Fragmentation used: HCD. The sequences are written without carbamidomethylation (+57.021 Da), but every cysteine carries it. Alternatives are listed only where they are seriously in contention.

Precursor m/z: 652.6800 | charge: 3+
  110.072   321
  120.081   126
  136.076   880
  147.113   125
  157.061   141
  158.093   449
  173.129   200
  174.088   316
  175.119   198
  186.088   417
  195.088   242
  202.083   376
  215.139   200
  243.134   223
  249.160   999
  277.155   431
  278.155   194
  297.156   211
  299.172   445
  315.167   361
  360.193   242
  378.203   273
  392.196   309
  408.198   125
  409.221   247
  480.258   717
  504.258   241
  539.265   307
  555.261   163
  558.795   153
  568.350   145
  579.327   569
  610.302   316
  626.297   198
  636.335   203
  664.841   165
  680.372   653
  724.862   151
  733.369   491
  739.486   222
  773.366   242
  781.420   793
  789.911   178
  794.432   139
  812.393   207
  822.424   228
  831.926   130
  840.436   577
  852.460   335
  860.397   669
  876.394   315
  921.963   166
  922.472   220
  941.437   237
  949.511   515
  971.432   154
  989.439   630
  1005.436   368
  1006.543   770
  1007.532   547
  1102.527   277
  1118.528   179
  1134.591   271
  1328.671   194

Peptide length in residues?
18 residues long.

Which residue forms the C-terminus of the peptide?
R (arginine).

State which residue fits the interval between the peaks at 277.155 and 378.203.
The observed gap, 101.048, agrees with the residue mass of threonine (T), 101.048.

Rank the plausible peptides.
LYTLHGHQGPATTVAFSR (0.90)

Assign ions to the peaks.
H immonium	110.072
F immonium	120.081
Y immonium	136.076
y1-17	158.093
y1	175.119
int(QG)	186.088
int(HG)	195.088
int(TL)	215.139
a2	249.160
b2	277.155
b3-18	360.193
b3	378.203
y3-17	392.196
y3	409.221
y4	480.258
b9^2	504.258
y11-18^2	558.795
y5	579.327
y12^2	636.335
y13^2	664.841
y6	680.372
y14-17^2	724.862
y14^2	733.369
y7	781.420
y15^2	789.911
a7	794.432
b7	822.424
y16-17^2	831.926
y16^2	840.436
y8	852.460
y17^2	921.963
y17^2 iso1	922.472
y9	949.511
y10	1006.543
y11	1134.591
y13	1328.671

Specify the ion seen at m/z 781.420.
The identity of the m/z 781.420 peak is y7: the last 7 residues (TTVAFSR), charge 1+.

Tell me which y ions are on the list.
y1, y3, y4, y5, y6, y7, y8, y9, y10, y11, y12, y13, y14, y15, y16 and y17.

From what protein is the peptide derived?
POC1 centriolar protein homolog A (POC1A, Q8NBT0), residues 264 to 281.

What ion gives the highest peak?
Peak at m/z 249.160, assigned a2: the first 2 residues (LY), charge 1+, minus CO.